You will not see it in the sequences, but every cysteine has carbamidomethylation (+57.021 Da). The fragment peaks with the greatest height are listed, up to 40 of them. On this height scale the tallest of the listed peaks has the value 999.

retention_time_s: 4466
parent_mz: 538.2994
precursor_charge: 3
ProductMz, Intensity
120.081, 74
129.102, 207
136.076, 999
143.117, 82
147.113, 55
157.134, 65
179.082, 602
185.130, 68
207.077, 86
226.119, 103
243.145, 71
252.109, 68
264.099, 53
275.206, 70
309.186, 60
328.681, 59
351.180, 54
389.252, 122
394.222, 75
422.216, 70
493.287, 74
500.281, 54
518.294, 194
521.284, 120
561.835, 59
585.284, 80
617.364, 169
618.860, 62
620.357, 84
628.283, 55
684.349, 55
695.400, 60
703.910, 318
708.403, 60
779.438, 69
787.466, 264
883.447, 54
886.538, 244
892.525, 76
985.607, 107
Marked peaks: y1+ +K 147.11, y2+ +K 275.21, y3+ +N 389.25, y4+ +E 518.29, y5+ +V 617.36, y5++ 309.19, y7+ +GL 787.47, y8+ +V 886.54, y9+ +V 985.61, y10++ +H 561.84, y11++ +N 618.86, y13++ +GL 703.91, b1+ +[Carbamyl]-Y 207.08, b2+ +G 264.10, b5+ +LNH 628.28, b8+ +VVG 883.45, y1-H2O+ 129.10, y4-H2O+ 500.28, y13-NH3++ 695.40, a1+ 179.08, int NK 243.15, int NH 252.11, int NHV 351.18, int GLNH 422.22, Imm-Y 136.08
Sequence: [Carbamyl]-YGLNHVVGLVENKK (90%)
Modifications: carbamylation on the N-terminus
Elemental formula: C72H117N21O21
Intensity explained: 78%
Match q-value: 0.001
Neutral mass: 1611.876 Da

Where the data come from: Organism of origin: Sporothrix sp. Protease: trypsin. Setup: Orbitrap Exploris 480, HCD.